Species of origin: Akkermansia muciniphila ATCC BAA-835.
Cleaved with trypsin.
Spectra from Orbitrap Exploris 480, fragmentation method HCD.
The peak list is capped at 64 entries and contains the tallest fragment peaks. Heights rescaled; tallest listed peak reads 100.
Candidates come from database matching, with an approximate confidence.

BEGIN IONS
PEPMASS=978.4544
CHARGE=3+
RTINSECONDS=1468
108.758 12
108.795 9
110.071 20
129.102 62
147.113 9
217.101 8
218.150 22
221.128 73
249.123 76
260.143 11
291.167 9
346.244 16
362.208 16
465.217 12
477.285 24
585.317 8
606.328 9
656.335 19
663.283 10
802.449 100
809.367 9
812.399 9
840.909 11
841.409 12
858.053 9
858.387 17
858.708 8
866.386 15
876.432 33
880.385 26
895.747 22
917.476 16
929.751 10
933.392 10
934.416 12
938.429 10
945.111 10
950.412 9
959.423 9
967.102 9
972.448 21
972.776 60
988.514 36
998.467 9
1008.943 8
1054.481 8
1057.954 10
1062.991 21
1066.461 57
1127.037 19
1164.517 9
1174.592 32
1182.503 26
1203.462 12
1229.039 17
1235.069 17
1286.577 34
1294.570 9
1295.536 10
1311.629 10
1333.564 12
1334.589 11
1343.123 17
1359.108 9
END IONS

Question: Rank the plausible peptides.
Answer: TFICSEKEEDAGPTNHWADPVEMKAK
Posterior probability: 99%
Runners-up: n/a

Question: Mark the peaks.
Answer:
110.071,imm. H
129.102,y1-H2O+
147.113,y1+
217.101,int IC
218.150,y2+
221.128,a2+
249.123,b2+
260.143,int MK
346.244,y3+
362.208,b3+
465.217,b4+
477.285,y4+
606.328,y5+
656.335,y11++
663.283,b6-H2O+
802.449,y7+
812.399,y14++
840.909,y15++
841.409,y15++ isotope
858.053,y23+++
858.387,y23+++ isotope
876.432,y16++
880.385,b16++
895.747,y24+++
917.476,y8+
938.429,b8+
972.448,p-H2O+++
972.776,p-NH3+++
988.514,y9+
998.467,y18++
1008.943,b18++
1054.481,y19-NH3++
1062.991,y19++
1066.461,b19++
1127.037,y20++
1164.517,b21++
1174.592,y10+
1182.503,b10+
1229.039,b22++
1235.069,y22++
1286.577,y23++
1343.123,y24++